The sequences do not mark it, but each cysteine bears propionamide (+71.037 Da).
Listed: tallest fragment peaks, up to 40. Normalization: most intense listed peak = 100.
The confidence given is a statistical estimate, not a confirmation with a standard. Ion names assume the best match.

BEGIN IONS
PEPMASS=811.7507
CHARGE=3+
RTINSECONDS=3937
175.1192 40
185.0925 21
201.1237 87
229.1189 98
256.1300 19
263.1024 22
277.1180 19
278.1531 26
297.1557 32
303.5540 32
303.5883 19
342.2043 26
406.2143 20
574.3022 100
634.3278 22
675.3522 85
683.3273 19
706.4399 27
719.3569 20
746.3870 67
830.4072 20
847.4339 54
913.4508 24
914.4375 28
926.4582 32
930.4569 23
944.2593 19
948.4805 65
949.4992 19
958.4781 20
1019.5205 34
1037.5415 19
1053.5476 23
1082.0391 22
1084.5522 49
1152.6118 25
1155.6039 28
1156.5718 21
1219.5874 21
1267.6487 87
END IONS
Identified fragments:
278.1531: y2
406.2143: y3
574.3022: y5
675.3522: y6
746.3870: y7
847.4339: y8
948.4805: y9
1019.5205: y10
229.1189: b2
342.2043: b3
1053.5476: b10
1152.6118: b11
1267.6487: b12
634.3278: b12^2
930.4569: b18^2
830.4072: y8-NH3
201.1237: a2
263.1024: internal DF
297.1557: internal PAQ
What it could be:
1) DLLSGVKPQDVDFATTATPAQMK, 99%
Modified residues: none
Chemical formula: C106H173N27O36S
Intensity explained: 64%
Backbone bonds with an ion: 13 of 22
Protein: CCA tRNA nucleotidyltransferase 1, mitochondrial (TRNT1, A0A3Q1MPE4)
Position in protein: 85-107
Observed mass: 2432.230 Da
Order taken from the database: D1-L2, S4-D10, P19-A20, M22-K23

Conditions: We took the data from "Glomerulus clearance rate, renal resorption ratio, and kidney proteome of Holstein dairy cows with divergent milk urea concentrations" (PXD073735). Species of origin: Bos taurus. Conditions of this sample: strain: German Holstein; material: kidney cortex and medulla; medium: total mixed ration, 15% crude protein. Protease for the digest: trypsin. Mass spectrometer: Q Exactive HF.